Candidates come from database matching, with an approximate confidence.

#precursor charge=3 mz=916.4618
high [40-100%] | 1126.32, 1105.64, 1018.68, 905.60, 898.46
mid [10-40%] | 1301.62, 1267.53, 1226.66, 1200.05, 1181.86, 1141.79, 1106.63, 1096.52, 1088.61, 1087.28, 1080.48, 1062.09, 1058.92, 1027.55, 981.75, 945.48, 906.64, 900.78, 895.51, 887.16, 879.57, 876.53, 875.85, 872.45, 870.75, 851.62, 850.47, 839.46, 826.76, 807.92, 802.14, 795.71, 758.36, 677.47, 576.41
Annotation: [(576.41, "y(5)"), (677.47, "y(6)"), (905.60, "y(8)"), (1018.68, "y(9)"), (1105.64, "y(10)"), (1181.86, "y(22)^2"), (1267.53, "y(25)^2"), (1301.62, "b(13)"), (1088.61, "y(10)-NH3"), (906.64, "y(8) M+1"), (1106.63, "y(10) M+1")]
Rank 1: VDGGGN[Deamidated]TDTLKLEGGNLSLDLTNISSR
ID confidence: possible, 50%
Other candidates: VDGGGNTDTLKLEGGN[Deamidated]LSLDLTNISSR (unlikely, 25%)
The site of the modification is ambiguous.
Measured neutral mass: 2746.364 Da

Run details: Species listed for the study: Bathymodiolus thermophilus and Bathymodiolus azoricus. Sample conditions: material: gill tissue. Cleaved with trypsin. Expect fragment mass errors of up to 0.5 m/z.